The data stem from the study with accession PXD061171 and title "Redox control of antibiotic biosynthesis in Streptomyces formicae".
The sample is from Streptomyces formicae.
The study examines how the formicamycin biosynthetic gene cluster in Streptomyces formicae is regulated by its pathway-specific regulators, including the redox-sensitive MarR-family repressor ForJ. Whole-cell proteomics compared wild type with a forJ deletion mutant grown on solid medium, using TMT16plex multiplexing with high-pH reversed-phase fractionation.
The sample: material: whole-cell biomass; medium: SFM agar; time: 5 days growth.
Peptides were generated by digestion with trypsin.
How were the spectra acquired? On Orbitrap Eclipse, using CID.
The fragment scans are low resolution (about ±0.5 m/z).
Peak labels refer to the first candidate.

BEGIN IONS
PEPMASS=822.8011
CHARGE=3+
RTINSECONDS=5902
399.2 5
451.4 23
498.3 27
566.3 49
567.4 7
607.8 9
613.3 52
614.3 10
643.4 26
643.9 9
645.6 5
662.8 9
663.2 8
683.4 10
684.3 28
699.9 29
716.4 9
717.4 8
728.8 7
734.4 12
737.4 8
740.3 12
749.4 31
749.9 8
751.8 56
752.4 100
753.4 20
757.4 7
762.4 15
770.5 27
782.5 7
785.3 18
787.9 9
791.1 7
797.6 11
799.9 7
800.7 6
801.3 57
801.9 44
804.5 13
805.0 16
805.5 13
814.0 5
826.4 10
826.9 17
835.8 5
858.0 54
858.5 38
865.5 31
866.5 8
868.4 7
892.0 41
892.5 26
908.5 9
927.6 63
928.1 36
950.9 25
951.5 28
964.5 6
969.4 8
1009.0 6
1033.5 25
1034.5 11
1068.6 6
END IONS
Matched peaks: b16 2+ = 927.6, y5 = 613.3, b15 2+ = 892.0, b6 = 858.5, b12 2+ = 749.4, b11 2+ = 699.9, y9-H2O = 951.5, y6 = 684.3, b5-NH3 = 770.5, y4 = 498.3, b10 2+ = 643.4, b18 2+ = 1033.5, y15 2+ = 805.0, y7 = 797.6, y13 2+ = 683.4, y5 M+1 = 614.3, y9 = 969.4, y8 = 868.4, b13-H2O 2+ = 791.1, b13 2+ = 799.9, y10 = 1068.6, y7 2+ = 399.2
Best match: [+304.2071]-VVVANADQLAIVTALADPEPR 0.99
Molecular formula: C103[13C]7H185N27[15N]2O34; Precursor mass error: +0.0 ppm; Intensity explained: 39%; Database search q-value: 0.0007; Protein: Small ribosomal subunit biogenesis GTPase RsgA (rsgA, A0A291QFY2); Residues: 115-135; Organism: Streptomyces formicae; Precursor neutral mass: 2465.381 Da; Residues whose order the peaks leave open: V1-A6, D7-Q8, L9-A10, E19-R21